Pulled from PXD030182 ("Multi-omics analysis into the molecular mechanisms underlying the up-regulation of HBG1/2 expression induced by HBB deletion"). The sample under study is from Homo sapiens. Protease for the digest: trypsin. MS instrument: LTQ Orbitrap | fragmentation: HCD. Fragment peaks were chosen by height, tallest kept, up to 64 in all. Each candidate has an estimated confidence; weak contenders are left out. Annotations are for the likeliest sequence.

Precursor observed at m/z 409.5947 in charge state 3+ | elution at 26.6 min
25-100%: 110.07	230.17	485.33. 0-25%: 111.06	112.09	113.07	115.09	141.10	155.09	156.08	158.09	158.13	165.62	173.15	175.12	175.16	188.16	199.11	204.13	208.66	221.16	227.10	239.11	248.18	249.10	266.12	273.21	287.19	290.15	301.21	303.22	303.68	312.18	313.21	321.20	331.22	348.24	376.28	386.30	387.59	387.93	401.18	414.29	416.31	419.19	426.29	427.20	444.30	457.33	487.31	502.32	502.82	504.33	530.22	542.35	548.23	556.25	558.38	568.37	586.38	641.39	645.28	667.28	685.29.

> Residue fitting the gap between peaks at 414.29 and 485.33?
Gap 71.04: alanine (A), residue mass 71.04.

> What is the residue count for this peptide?
Number of residues: 7.

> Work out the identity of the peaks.
immonium H: 110.07
tag ion: 230.17
int. TH: 239.11
int. HQ: 266.12
a1: 273.21
b1: 301.21
y3^2+: 321.20
y1: 376.28
a2: 386.30
b2: 414.29
a3: 457.33
b3: 485.33
y2-NH3: 487.31
y2: 504.33
a4: 558.38
b4-H2O: 568.37
b4: 586.38
y3: 641.39

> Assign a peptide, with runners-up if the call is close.
1. (+229.16)-AIATHQK(+229.16) (very strong, 99%)

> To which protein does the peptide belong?
Rapamycin-insensitive companion of mTOR (RICTOR, Q6R327), residues 501 to 507.

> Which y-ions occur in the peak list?
y1, y2 and y3.

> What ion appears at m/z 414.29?
Peak at m/z 414.29, assigned b2: the first 2 residues (AI), charge 1+.